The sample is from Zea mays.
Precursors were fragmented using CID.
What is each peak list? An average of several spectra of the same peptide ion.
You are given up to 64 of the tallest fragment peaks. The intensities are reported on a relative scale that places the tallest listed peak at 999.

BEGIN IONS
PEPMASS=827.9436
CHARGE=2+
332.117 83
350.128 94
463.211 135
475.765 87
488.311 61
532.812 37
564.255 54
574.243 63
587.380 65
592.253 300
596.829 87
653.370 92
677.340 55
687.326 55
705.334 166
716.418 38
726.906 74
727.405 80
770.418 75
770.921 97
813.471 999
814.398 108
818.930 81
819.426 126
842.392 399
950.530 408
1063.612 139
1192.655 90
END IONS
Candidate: DSFLELHPEVSLLR [very high]
PTMs: none
Molecular formula: C75H119N19O23
Explained intensity: 99%
Peak annotations:
* 332.117 = b3-H2O
* 350.128 = b3
* 463.211 = b4
* 475.765 = y8(2+)
* 488.311 = y4
* 564.255 = a5
* 574.243 = b5-H2O
* 587.380 = y5
* 592.253 = b5
* 596.829 = y10(2+)
* 653.370 = y11(2+)
* 677.340 = a6
* 687.326 = b6-H2O
* 705.334 = b6
* 716.418 = y6
* 726.906 = y12(2+)
* 727.405 = y12(2+) M+1
* 770.418 = y13(2+)
* 770.921 = y13(2+) M+1
* 813.471 = y7
* 814.398 = a7
* 818.930 = precursor-H2O(2+)
* 819.426 = precursor-NH3(2+)
* 842.392 = b7
* 950.530 = y8
* 1063.612 = y9
* 1192.655 = y10